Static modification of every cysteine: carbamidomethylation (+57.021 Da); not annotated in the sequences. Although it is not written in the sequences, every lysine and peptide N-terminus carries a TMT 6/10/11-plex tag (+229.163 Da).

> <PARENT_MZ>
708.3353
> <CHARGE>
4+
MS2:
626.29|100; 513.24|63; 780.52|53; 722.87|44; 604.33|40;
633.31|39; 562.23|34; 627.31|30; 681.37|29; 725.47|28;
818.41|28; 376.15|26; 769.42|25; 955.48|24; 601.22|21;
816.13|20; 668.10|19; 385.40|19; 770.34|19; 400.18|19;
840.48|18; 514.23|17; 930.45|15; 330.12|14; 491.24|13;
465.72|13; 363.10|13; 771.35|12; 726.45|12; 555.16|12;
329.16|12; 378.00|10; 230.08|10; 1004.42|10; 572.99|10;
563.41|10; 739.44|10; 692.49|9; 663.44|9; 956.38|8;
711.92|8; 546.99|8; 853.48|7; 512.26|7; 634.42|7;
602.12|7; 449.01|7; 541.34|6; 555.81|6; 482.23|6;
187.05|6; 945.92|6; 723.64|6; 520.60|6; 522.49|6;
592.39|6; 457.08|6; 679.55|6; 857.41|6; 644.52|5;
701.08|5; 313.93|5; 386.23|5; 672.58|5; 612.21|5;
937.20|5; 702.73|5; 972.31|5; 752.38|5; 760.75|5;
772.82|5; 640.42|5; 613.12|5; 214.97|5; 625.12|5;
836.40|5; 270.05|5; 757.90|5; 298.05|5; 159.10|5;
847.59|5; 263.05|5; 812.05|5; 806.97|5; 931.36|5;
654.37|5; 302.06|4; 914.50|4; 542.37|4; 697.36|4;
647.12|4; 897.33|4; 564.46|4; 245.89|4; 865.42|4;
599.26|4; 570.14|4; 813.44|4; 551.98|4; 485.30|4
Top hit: VAILVDDM[Oxidation]ADT[Phospho]CGTICHAADK
Probability correct: 0.90
Not ruled out: VAILVDDM[Oxidation]ADTCGT[Phospho]ICHAADK, 0.10
These differ only in where the modification sits.
Formula: C109[13C]8H195N28[15N]2O42PS3
Monoisotopic mass: 2829.3154 Da
Error: -1.2 ppm
Intensity explained: 56%
Stretches of unproven order: M8-T11, T14-I15
Annotation (top candidate):
m/z 329.16: b1
m/z 376.15: y1
m/z 400.18: b2
m/z 465.72: y6++
m/z 485.30: a3
m/z 491.24: y2
m/z 513.24: b3
m/z 514.23: b3 isotope
m/z 562.23: y3
m/z 563.41: y3 isotope
m/z 572.99: y8++
m/z 601.22: y9++
m/z 626.29: b4
m/z 627.31: b4 isotope
m/z 633.31: y4
m/z 634.42: y4 isotope
m/z 681.37: y10++
m/z 722.87: y11-H3PO4++
m/z 725.47: b5
m/z 726.45: b5 isotope
m/z 752.38: y5-H2O
m/z 770.34: y5
m/z 780.52: y12-H3PO4++
m/z 840.48: b6
m/z 930.45: y6
m/z 931.36: y6 isotope
m/z 955.48: b7
m/z 956.38: b7 isotope
m/z 1004.42: y16-H3PO4++

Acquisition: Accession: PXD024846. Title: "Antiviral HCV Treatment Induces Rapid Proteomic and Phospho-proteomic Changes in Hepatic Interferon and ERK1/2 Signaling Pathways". The biological material was derived from Homo sapiens. Sample conditions: material: liver biopsy; clinical group: chronic hepatitis C virus infection; treatment: before and after direct-acting antiviral therapy mixed in TMT plex. Tandem mass spectra were obtained on Orbitrap Fusion. Fragment m/z values are accurate only to about 0.5.